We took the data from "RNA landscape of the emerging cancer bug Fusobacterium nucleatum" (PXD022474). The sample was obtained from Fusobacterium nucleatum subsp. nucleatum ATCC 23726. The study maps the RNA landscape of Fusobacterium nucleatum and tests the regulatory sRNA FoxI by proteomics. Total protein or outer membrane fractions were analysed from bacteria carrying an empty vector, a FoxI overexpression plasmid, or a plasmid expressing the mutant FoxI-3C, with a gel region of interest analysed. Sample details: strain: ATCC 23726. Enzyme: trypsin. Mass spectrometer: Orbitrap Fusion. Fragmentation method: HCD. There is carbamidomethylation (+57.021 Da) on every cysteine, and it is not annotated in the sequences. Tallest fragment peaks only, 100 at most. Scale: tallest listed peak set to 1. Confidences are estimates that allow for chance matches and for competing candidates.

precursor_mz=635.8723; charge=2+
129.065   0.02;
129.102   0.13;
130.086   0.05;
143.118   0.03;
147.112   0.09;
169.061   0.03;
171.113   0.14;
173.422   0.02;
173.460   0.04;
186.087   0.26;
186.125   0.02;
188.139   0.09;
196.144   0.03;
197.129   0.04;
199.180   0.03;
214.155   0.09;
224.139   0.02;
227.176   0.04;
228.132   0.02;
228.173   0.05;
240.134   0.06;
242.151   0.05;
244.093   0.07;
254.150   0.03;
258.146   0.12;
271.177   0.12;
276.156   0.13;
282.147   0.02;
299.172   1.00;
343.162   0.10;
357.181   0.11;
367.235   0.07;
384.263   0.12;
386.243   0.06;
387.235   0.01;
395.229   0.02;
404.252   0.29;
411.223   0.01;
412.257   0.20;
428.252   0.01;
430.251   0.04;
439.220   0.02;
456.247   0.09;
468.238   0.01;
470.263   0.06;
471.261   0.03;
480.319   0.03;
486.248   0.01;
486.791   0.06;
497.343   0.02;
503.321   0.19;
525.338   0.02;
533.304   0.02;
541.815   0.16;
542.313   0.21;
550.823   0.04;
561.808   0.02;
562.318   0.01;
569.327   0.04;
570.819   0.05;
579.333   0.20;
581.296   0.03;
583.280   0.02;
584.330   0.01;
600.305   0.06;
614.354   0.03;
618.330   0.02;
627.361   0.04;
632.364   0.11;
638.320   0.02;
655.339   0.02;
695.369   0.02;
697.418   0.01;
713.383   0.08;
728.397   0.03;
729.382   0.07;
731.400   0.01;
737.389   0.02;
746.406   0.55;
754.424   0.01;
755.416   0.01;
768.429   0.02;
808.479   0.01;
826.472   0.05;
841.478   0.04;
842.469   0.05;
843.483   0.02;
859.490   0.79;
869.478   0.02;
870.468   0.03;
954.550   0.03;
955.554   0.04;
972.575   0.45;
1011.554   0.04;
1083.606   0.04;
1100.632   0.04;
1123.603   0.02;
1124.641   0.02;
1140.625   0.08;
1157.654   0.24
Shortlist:
* IGQIINEVKEK | 0.99
Mods: none
Chemical formula: C56H99N15O18
Matched intensity: 83%
Protein: Phenylalanine--tRNA ligase alpha subunit (pheS, Q8RHB4)
Position in protein: 57-67
Observed mass: 1269.730 Da
Residues whose order the peaks leave open: none
Peak assignments: 299.17 b3+; 859.49 y7+; 746.41 y6+; 972.58 y8+; 404.25 y3+; 186.09 internal GQ; 1157.65 y10+; 542.31 y9-NH3++; 579.33 y10++; 412.26 b4+; 503.32 y4+; 541.82 y9-H2O++; 171.11 b2+; 276.16 y2+; 129.10 y1-H2O+; 384.26 a4+; 258.15 y2-H2O+; 271.18 a3+; 632.36 y5+; 343.16 internal NEV; 456.25 internal INEV; 147.11 y1+; 214.16 internal QI-CO; 1140.63 y10-NH3+; 244.09 internal NE; 729.38 y6-NH3+; 386.24 y3-H2O+; 486.79 y8++; 470.26 internal IINE; 570.82 y10-NH3++; 842.47 y7-NH3+; 242.15 internal QI; 228.17 internal VK; 130.09 y1-NH3+; 550.82 y9++; 627.36 precursor-NH3++; 841.48 y7-H2O+; 1083.61 y9-NH3+; 955.55 y8-NH3+; 1100.63 y9+; 227.18 internal II; 430.25 y7++; 199.18 internal II-CO; 143.12 a2+; 728.40 y6-H2O+; 614.35 y5-H2O+; 471.26 internal NEVK; 282.15 b3-NH3+; 525.34 b5+; 1124.64 b10+; 395.23 b4-NH3+; 497.34 a5+; 768.43 b7+